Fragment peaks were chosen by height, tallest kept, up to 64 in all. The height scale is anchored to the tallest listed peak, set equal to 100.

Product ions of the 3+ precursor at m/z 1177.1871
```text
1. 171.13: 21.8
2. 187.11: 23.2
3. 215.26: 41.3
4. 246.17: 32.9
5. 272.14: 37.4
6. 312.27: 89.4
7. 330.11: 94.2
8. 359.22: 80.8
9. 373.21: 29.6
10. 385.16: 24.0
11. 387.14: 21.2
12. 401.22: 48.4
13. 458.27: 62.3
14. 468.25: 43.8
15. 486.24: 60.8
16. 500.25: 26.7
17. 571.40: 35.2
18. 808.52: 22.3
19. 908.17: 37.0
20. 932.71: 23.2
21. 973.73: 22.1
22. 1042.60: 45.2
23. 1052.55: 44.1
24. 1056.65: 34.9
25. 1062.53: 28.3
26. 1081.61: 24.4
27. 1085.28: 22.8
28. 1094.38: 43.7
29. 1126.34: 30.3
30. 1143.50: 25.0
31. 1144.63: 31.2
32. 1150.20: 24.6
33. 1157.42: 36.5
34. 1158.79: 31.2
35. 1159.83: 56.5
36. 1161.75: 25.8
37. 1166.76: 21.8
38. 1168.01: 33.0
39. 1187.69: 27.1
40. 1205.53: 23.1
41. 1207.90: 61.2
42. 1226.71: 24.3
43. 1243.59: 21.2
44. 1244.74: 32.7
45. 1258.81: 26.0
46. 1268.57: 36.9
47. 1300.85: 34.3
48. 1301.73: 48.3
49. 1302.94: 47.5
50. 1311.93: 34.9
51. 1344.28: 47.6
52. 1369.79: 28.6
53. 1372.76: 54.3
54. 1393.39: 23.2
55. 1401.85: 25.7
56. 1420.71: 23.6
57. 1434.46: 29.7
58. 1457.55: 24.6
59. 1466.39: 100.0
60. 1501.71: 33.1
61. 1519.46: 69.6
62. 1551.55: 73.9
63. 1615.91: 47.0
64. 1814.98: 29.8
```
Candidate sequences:
- LTDVGIEDSGEYM(+15.99)C(+57.02)EAQNEAGSDHC(+57.02)SSIVIVK (99%)
Elemental formula: C144H229N39O58S3
Theoretical neutral mass: 3528.5331 Da
Precursor mass error: +1.8 ppm
Explained intensity: 57%
Source protein: Titin (TTN, Q8WZ42)
Location: 5286-5317
Protein's organism: Homo sapiens
Neutral mass: 3528.539 Da
Labelled peaks: 187.11 a(2), 215.26 b(2), 246.17 y(2), 330.11 b(3), 359.22 y(3), 373.21 y(7)²⁺, 458.27 y(4), 468.25 b(5)-H2O, 486.24 b(5), 571.40 y(5), 808.52 y(15)²⁺, 908.17 y(17)²⁺, 1042.60 y(9), 1052.55 y(19)²⁺, 1126.34 y(20)²⁺, 1143.50 b(21)²⁺, 1157.42 y(10), 1207.90 y(21)²⁺, 1226.71 y(11)-H2O, 1244.74 y(11) or b(23)²⁺, 1300.85 y(23)²⁺, 1301.73 y(12), 1344.28 y(24)²⁺, 1372.76 y(13), 1393.39 b(25)²⁺, 1401.85 y(25)²⁺, 1457.55 y(26)-H2O²⁺ or y(26)-NH3²⁺, 1466.39 y(26)²⁺, 1501.71 y(14), 1551.55 y(28)²⁺, 1615.91 y(15), 1814.98 y(17)

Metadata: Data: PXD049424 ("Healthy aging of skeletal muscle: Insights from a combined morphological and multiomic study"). The origin of the sample is Homo sapiens. Experimental condition: material: skeletal muscle biopsy; clinical group: healthy (no neuromuscular disorder); extract: whole tissue protein lysate, tryptic digest. The protease used was trypsin. Data were collected with HCD fragmentation on Orbitrap Fusion Lumos. Fragment tolerance: 0.5 m/z.